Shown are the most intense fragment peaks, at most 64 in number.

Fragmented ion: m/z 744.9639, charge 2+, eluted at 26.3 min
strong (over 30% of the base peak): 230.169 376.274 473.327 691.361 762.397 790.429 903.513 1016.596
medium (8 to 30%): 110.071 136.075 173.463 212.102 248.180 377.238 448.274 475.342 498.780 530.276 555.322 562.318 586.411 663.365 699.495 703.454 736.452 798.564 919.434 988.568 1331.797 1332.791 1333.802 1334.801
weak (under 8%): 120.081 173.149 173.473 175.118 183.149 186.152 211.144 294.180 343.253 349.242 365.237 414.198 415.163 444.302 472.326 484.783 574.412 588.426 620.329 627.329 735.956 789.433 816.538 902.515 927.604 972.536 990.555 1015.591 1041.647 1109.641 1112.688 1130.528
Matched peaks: 376.274 is y1 | 473.327 is y2 | 586.411 is y3 | 699.495 is y4 | 798.564 is y5 | 927.604 is y6 | 1041.647 is y7 | 1112.688 is y8 | 377.238 is b1 | 448.274 is b2 | 562.318 is b3 | 691.361 is b4 | 790.429 is b5 | 903.513 is b6 | 1016.596 is b7 | 349.242 is a1 | 663.365 is a4 | 735.956 is precursor-H2O²⁺ | 736.452 is precursor-NH3²⁺ | 183.149 is int LP-CO | 211.144 is int LP | 414.198 is int ANEV | 120.081 is Imm-F | 230.169 is intact tag
Call: [TMT6plex]-FANEVILPK[TMT6plex], firm
Mods: a TMT 6/10/11-plex tag on the N-terminus and a TMT 6/10/11-plex tag on K9
Theoretical neutral mass: 1487.9117 Da
Cleavages seen: 8 of 8
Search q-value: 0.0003
From protein: Short/branched chain specific acyl-CoA dehydrogenase, mitochondrial (CTHT_0037110, G0S7P9)
Protein positions: 72-80
Organism: Chaetomium thermophilum
Measured neutral mass: 1487.913 Da

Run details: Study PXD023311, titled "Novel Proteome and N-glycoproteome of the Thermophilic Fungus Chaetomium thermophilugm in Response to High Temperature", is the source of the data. The sample material stems from Thermochaetoides thermophila. The digest was prepared with trypsin. Peptides were fragmented with HCD and the spectra were recorded on Q Exactive Plus.